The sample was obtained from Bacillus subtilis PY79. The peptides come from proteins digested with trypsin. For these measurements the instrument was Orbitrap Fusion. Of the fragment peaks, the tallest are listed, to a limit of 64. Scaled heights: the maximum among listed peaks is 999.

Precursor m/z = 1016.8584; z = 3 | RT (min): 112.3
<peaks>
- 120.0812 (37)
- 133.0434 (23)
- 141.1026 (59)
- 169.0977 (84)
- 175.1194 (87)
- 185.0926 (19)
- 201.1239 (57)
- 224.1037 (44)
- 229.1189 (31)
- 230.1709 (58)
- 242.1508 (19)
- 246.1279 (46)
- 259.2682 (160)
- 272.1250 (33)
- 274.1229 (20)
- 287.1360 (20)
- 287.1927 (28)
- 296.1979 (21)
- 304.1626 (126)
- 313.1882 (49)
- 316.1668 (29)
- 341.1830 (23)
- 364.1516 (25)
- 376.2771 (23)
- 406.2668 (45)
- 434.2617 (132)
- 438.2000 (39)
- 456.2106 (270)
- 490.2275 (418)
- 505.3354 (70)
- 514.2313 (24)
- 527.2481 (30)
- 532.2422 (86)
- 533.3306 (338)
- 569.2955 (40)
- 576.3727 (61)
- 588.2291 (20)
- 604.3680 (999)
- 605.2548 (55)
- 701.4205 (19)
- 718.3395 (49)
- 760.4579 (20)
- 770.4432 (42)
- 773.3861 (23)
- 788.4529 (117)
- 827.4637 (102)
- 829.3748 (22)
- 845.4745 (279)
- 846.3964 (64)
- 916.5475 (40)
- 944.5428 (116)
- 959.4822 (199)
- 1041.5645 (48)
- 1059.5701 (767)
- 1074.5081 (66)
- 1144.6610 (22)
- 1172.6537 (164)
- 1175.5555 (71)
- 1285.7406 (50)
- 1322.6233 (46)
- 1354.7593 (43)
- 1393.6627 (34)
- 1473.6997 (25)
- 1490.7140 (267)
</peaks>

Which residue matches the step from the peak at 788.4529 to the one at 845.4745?
Between the peaks lies a gap of 57.0216, matching glycine (G), for which the residue mass is 57.0215.

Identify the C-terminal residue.
The residue is arginine (R).

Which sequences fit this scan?
[+229.1629]-GFVAPSGVDLIC[+57.0215]IPAFTDIQIDGEER
Conf.: 0.99

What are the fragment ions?
604.3680 (b4), 1059.5701 (b9), 490.2275 (y4), 533.3306 (b3), 845.4745 (b7), 456.2106 (int. PSGVD), 1490.7140 (y13), 959.4822 (y8), 1172.6537 (b10), 434.2617 (b2), 304.1626 (y2), 788.4529 (b6), 944.5428 (b8), 827.4637 (b7-18), 175.1194 (y1), 532.2422 (int. PAFTD), 169.0977 (int. AP), 1175.5555 (y10), 505.3354 (a3), 1074.5081 (y9), 846.3964 (y7), 576.3727 (a4), 141.1026 (int. AP-28), 230.1709 (intact tag), 201.1239 (int. DL-28), 605.2548 (y5), 1285.7406 (b11), 718.3395 (y6), 1041.5645 (b9-18), 246.1279 (int. IC[+57.0215]-28), 1322.6233 (y11), 406.2668 (a2), 770.4432 (b6-18), 916.5475 (a8), 569.2955 (int. PSGVDL), 120.0812 (F immonium), 1393.6627 (y12), 272.1250 (int. GVD), 229.1189 (int. DL), 316.1668 (int. PAF), 287.1927 (b1), 364.1516 (int. FTD), 1473.6997 (y13-17), 133.0434 (C(cam) immonium), 341.1830 (int. PSGV), 829.3748 (y7-17), 1144.6610 (a10), 274.1229 (int. IC[+57.0215]), 760.4579 (a6), 287.1360 (y2-17), 588.2291 (y5-17), 701.4205 (b5), 185.0926 (int. PS), 242.1508 (int. IQ)

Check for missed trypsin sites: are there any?
Zero missed sites.

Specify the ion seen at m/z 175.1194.
That peak, m/z 175.1194, is y1: the last residue (R), charge 1+.